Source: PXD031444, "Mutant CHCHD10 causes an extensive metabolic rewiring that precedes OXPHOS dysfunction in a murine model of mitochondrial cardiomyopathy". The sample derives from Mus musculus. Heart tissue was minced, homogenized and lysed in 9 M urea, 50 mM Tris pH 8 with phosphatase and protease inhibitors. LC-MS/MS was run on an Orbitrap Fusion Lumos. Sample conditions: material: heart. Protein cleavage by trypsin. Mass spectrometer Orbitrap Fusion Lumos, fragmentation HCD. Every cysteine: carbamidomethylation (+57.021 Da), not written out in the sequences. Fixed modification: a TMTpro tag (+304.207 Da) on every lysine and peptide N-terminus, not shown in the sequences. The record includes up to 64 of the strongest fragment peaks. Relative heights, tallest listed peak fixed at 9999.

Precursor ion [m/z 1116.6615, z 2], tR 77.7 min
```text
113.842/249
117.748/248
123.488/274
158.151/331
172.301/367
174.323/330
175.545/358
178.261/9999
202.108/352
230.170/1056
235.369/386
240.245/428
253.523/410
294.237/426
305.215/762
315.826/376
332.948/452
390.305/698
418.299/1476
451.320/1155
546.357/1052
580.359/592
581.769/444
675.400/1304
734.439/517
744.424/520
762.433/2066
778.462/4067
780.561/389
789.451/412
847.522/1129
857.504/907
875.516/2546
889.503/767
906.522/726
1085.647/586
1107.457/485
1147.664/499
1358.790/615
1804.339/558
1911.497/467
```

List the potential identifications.
LQESLPILQQPTEK
Confidence: 0.99

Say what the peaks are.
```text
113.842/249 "none"
117.748/248 "none"
123.488/274 "none"
158.151/331 "none"
172.301/367 "none"
174.323/330 "none"
175.545/358 "none"
178.261/9999 "none"
202.108/352 "none"
230.170/1056 "none"
235.369/386 "none"
240.245/428 "none"
253.523/410 "none"
294.237/426 "none"
305.215/762 "tag ion"
315.826/376 "none"
332.948/452 "none"
390.305/698 "a(1)"
418.299/1476 "b(1)"
451.320/1155 "y(1)"
546.357/1052 "b(2)"
580.359/592 "y(2)"
581.769/444 "none"
675.400/1304 "b(3)"
734.439/517 "a(4)"
744.424/520 "b(4)-H2O"
762.433/2066 "b(4)"
778.462/4067 "y(4)"
780.561/389 "none"
789.451/412 "none"
847.522/1129 "a(5)"
857.504/907 "b(5)-H2O"
875.516/2546 "b(5)"
889.503/767 "y(5)-NH3"
906.522/726 "y(5)"
1085.647/586 "b(7)"
1107.457/485 "none"
1147.664/499 "y(7)"
1358.790/615 "none"
1804.339/558 "none"
1911.497/467 "none"
```

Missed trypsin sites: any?
Count: 0.

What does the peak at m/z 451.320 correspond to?
The ion y(1) accounts for m/z 451.320: the last residue (K), charge 1+.